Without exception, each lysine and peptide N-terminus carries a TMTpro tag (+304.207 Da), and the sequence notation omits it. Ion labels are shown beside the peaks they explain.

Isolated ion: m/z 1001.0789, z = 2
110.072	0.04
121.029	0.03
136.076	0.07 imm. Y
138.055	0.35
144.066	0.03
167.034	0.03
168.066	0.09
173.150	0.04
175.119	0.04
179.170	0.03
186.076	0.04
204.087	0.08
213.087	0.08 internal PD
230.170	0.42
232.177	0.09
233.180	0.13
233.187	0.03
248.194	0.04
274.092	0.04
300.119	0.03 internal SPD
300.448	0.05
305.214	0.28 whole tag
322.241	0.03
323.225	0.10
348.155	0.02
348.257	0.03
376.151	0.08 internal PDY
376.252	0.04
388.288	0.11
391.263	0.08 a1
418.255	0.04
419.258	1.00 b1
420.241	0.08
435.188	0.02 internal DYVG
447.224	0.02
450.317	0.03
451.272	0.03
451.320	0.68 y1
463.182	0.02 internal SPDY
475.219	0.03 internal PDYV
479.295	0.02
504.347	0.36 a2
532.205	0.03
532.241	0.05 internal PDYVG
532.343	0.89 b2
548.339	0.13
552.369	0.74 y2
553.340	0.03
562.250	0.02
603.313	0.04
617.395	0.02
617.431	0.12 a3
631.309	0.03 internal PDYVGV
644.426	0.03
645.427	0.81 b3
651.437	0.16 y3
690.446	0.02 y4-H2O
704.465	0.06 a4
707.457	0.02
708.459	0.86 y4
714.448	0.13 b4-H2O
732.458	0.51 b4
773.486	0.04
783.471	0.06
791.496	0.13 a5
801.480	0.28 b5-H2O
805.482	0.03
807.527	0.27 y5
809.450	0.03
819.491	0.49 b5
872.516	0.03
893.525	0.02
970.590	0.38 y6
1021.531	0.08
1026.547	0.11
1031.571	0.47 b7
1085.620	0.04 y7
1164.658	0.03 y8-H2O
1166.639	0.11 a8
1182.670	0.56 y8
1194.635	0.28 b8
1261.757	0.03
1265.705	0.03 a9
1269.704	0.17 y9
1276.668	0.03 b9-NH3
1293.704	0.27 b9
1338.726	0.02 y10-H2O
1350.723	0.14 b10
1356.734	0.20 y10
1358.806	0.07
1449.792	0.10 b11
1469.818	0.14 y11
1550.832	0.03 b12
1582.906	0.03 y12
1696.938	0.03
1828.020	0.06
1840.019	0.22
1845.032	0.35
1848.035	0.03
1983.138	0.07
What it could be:
- NILSSPDYVGVTK (confidence 0.99)
Modified residues: only the fixed ones
Chemical formula: C78[13C]14H151N17[15N]4O27
Theoretical neutral mass: 2000.1439 Da
Precursor error: -0.3 ppm
Matched intensity: 75%
Cleavages seen: 12 of 12
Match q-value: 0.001
Organism: Homo sapiens
Residues the ladder does not order: none

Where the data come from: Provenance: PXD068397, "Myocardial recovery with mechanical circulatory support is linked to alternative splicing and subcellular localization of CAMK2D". Sample: Homo sapiens. enzyme=trypsin. Mass spectrometer used: Q Exactive HF-X. Peaks come from MaxQuant's processed lists, in which most multiply charged fragments are given as 1+.